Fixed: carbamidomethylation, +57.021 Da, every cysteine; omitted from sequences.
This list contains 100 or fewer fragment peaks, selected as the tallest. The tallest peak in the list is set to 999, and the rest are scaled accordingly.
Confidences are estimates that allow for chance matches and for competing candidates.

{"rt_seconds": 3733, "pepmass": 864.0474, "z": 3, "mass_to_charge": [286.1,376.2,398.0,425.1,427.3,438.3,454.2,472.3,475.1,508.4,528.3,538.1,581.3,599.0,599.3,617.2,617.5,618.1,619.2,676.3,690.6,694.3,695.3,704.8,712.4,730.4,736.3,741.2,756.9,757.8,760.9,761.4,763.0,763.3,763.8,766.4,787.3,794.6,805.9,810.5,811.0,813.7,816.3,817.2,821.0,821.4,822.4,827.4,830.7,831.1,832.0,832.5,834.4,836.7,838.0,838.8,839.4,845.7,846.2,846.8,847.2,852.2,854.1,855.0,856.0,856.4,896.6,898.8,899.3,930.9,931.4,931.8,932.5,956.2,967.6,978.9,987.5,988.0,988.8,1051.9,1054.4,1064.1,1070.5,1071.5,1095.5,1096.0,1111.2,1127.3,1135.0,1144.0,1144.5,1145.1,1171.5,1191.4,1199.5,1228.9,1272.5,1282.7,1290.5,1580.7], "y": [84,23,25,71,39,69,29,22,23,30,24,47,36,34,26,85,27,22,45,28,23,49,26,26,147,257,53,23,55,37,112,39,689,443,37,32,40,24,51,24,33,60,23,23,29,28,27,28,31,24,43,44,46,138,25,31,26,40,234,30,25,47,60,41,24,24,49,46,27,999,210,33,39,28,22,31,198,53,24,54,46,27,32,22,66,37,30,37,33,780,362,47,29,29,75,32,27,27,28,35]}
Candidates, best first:
1. SSEPSELPSGVIVHNDDM(ox)ATGM(ox)ER (confidence 99%)
Modifications: oxidation on M18 and oxidation on M22
Precursor mass error: -4.6 ppm
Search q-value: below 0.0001
Organism: Prymnesium parvum
Neutral mass: 2589.120 Da
Marked peaks:
b3-H2O or y2-H2O: 286.1
b6: 617.2
b7-H2O: 712.4
b7: 730.4
y13²⁺: 760.9
y21³⁺: 763.0
y17²⁺: 930.9
y18²⁺: 987.5
y20²⁺: 1095.5
y21²⁺ or b22²⁺: 1144.0
y10: 1171.5
b13: 1282.7
y11-H2O: 1290.5

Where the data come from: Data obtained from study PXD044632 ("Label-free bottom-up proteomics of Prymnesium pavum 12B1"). Source organism: Prymnesium parvum. Sample conditions: strain: 12B1; material: lyophilized cell pellet; extract: tryptic peptides (urea/SDS lysate). Digestion protease: trypsin. Which instrument and fragmentation? Orbitrap Fusion and CID. Fragments were measured at unit resolution, so match them within 0.5 m/z.